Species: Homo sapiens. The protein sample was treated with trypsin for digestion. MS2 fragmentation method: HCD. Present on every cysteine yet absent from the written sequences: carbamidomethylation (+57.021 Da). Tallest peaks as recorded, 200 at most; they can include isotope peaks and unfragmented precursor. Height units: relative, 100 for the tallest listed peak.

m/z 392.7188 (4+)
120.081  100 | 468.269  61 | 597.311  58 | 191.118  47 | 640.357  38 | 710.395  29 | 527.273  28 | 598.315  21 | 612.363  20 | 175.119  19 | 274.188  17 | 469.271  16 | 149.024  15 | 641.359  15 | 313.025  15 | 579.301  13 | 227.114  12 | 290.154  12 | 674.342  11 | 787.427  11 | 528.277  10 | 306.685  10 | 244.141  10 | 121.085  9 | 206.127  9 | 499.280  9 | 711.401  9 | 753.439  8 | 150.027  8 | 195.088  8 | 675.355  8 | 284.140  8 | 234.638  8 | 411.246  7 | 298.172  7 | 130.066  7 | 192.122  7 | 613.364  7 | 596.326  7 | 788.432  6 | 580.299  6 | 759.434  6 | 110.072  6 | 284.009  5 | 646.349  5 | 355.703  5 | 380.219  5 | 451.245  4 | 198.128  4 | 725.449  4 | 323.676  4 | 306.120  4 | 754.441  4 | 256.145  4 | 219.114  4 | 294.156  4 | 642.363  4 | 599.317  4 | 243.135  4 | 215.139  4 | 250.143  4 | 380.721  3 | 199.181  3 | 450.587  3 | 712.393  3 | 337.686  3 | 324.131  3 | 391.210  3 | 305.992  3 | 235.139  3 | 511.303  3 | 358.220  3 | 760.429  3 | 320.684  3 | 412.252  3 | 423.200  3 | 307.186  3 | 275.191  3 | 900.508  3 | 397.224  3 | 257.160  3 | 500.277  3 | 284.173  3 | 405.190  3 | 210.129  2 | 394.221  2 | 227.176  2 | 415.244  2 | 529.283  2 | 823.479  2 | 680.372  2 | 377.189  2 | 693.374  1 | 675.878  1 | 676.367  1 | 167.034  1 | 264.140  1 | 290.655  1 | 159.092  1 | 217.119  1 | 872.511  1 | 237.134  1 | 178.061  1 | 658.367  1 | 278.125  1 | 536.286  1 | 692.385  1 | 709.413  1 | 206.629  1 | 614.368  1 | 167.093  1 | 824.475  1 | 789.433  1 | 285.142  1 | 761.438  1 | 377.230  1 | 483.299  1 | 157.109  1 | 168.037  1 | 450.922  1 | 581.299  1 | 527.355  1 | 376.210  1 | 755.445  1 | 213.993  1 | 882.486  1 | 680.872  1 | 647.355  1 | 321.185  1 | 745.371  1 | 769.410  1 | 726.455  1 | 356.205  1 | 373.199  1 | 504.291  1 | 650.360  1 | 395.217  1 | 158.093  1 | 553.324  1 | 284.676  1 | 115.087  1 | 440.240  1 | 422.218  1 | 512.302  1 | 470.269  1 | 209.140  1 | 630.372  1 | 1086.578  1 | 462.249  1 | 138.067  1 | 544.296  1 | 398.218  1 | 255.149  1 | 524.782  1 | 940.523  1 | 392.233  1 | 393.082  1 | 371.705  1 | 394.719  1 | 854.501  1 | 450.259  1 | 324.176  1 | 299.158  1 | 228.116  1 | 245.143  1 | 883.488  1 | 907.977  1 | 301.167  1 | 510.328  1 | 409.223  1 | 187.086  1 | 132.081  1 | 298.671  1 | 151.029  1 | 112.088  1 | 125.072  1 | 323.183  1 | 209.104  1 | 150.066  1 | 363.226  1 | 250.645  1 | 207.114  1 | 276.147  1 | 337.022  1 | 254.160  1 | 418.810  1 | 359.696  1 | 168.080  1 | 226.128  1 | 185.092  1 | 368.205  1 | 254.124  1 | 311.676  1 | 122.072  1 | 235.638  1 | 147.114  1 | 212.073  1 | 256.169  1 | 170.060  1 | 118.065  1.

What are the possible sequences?
AFSRPWLLQ(+0.98)GHVR
Est. probability: 99%
Other candidates: none

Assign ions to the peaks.
imm(H) 110.072, imm(R-NH3) 112.088, imm(F) 120.081, imm(F) iso1 121.085, y1-H2O 157.109, y1-NH3 158.093, imm(W) 159.092, GH-CO internal 167.093, y1 175.119, a2 191.118, a2 iso1 192.122, GH internal 195.088, LL-CO internal 199.181, y3^2+ 206.127, y3^2+ iso1 206.629, HV-CO internal 209.140, LQ(+0.98)-CO internal 215.139, b2 219.114, y4-NH3^2+ 226.128, LL internal 227.176, y4^2+ 234.638, y4^2+ iso1 235.139, y4^2+ iso2 235.638, HV internal 237.134, LQ(+0.98) internal 243.135, SR internal 244.141, SR internal iso1 245.143, RP internal 254.160, PW-CO internal 256.145, y2-NH3 257.160, y2 274.188, y2 iso1 275.191, PW internal 284.140, PW internal iso1 285.142, GHV internal 294.156, y5^2+ 299.158, Q(+0.98)GH internal 324.131, y6^2+ 355.703, y6^2+ iso1 356.205, FSR-H2O internal 373.199, FSR internal 391.210, PWL internal 397.224, y3 411.246, y3 iso1 412.252, Q(+0.98)GHV internal 423.200, RPW internal 440.240, y4-H2O 450.259, y11^3+ 450.587, y11^3+ iso1 450.922, y4-NH3 451.245, b4 462.249, y4 468.269, y4 iso1 469.271, SRPW internal 527.273, SRPW internal iso1 528.277, SRPW internal iso2 529.283, RPWL internal 553.324, y5 597.311, y5 iso1 598.315, y5 iso2 599.317, y6-NH3 693.374, y6 710.395, y6 iso1 711.401, y7 823.479, y7 iso1 824.475

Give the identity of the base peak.
m/z 120.081 = imm(F); the immonium ion of phenylalanine.

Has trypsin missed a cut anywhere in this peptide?
No site was missed.

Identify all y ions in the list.
y1, y2, y3, y4, y5, y6, y7 and y11.

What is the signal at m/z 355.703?
Assignment for m/z 355.703: y6^2+, i.e. the last 6 residues (LQGHVR), charge 2+.